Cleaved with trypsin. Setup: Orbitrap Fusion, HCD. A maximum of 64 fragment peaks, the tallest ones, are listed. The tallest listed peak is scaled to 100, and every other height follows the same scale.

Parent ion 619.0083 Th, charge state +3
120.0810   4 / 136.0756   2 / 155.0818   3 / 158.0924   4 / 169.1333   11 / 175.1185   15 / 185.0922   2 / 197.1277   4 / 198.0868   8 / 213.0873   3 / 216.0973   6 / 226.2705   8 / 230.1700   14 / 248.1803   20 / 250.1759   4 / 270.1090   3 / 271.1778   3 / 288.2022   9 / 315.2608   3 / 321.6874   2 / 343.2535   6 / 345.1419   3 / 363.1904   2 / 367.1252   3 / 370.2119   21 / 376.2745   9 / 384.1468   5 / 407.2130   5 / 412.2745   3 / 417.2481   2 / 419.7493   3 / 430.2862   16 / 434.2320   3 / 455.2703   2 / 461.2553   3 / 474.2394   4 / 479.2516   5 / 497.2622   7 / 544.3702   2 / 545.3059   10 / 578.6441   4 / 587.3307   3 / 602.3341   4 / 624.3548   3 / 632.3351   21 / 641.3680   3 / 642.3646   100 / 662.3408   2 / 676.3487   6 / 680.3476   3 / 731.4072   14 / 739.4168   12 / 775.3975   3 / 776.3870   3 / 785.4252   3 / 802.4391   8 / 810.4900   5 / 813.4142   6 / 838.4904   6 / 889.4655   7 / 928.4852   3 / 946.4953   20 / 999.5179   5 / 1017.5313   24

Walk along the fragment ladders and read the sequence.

Since the precursor at m/z 619.0083 has charge 3+, its neutral mass is 1854.003 Da.

y series, C-terminal end first, starting from the mass of water plus a proton (19.018):
y1 175.1185: +156.1007 = R
y2 288.2022: +113.0837 = L/I
y3 417.2481: +129.0459 = E
y4 545.3059: +128.0578 = Q
y5 632.3351: +87.0292 = S
y6 731.4072: +99.0721 = V
y7 802.4391: +71.0319 = A
y8 889.4655: +87.0264 = S
y9 946.4953: +57.0298 = G
y10 1017.5313: +71.0360 = A
MH+ exceeds the last y ion by 837.48, corresponding to residues not identified by this step

Start at 1.007 (a proton) and follow the b series from the N-terminus:
b1 343.2535: +342.2462 = L/I with the terminal +229.16
b2 430.2862: +87.0327 = S
b4 642.3646: +212.0784 = a gap that could be D + P
b5 739.4168: +97.0522 = P
b6 838.4904: +99.0736 = V

Partial sequence: (tmt)-LS[212.0784 Da]PVAGSAVSQELR. Mass does not tell L from I, so L stands for either.

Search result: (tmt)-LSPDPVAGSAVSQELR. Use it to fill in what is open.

The gap of 212.0784 is PD, calculated 212.080.
The peptide's calculated mass is 1854.005 Da.

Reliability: confident
Peak assignments:
y1-NH3	158.09
internal PV-CO	169.13
y1	175.12
internal SP	185.09
internal PV	197.13
internal SQ-H2O	198.09
internal PD	213.09
internal SQ	216.10
tag ion	230.17
y2-NH3	271.18
y2	288.20
a1	315.26
b1	343.25
internal SQE	345.14
b2-H2O	412.27
y3	417.25
b2	430.29
y4	545.31
b4-H2O	624.35
y5	632.34
b4	642.36
y6	731.41
b5	739.42
y7	802.44
a6	810.49
b6	838.49
y8	889.47
y9-H2O	928.49
y9	946.50
y10-H2O	999.52
y10	1017.53